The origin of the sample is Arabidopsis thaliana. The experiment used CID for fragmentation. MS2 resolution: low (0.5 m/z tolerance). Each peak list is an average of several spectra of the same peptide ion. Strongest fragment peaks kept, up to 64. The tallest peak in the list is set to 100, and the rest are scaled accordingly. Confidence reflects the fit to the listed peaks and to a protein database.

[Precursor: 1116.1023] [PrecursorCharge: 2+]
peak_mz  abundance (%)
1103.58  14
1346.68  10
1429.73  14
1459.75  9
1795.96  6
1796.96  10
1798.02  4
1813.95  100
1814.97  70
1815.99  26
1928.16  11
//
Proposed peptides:
1. [+304.2054]-LPTGVINEGEDIWTGVAR (fairly confident, 90%)
Modified residues: an iTRAQ 8-plex tag on the N-terminus
Calculated monoisotopic mass: 2230.1901 Da
Intensity explained: 87%
Backbone bonds with an ion: 5 of 17
Protein match: Nudix hydrolase 7 (NUDT7, Q9SU14)
Order taken from the database: P2-V5, N7-E8, G9-D11, I12-R18
Ion assignments: {"1103.58": "y_10", "1346.68": "y_12", "1459.75": "y_13", "1813.95": "y_17", "1429.73": "b_11", "1795.96": "y_17-H2O", "1796.96": "y_17-NH3", "1798.02": "y_17-NH3 M+1", "1814.97": "y_17 M+1"}